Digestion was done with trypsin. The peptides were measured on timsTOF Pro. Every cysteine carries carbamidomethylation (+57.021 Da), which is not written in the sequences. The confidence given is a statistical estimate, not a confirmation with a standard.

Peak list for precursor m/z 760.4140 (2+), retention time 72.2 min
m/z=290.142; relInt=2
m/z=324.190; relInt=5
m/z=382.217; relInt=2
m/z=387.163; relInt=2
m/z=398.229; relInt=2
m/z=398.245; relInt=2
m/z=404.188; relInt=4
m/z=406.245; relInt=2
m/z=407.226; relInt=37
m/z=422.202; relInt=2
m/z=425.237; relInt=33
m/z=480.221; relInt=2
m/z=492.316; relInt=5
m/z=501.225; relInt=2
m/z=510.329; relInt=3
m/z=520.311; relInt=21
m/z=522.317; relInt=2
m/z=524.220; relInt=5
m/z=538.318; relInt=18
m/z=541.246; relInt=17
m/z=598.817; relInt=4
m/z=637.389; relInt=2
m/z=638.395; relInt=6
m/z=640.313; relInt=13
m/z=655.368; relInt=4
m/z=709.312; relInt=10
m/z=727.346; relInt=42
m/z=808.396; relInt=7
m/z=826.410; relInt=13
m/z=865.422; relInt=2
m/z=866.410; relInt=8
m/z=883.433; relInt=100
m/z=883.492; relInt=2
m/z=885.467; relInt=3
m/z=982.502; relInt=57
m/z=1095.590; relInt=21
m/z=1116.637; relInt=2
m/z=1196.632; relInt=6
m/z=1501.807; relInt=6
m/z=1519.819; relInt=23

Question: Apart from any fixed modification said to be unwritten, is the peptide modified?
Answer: Yes, it has cyclisation to pyroglutamate on the N-terminus.

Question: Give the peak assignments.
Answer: 290.142: y2; 404.188: y3; 541.246: y4; 640.313: y5; 727.346: y6; 826.410: y7; 883.433: y8; 982.502: y9; 1095.590: y10; 1196.632: y11; 598.817: y11(2+); 655.368: y12(2+); 324.190: b3; 425.237: b4; 538.318: b5; 637.389: b6; 1116.637: b11; 387.163: y3-NH3; 524.220: y4-NH3; 808.396: y7-H2O; 865.422: y8-H2O; 866.410: y8-NH3; 407.226: b4-H2O; 520.311: b5-H2O; 510.329: a5; 1519.819: parent

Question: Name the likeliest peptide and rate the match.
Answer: (pyro)-QVLTLVGVSVHNDR (very high, 99%)

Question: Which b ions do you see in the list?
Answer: b3, b4, b5, b6 and b11.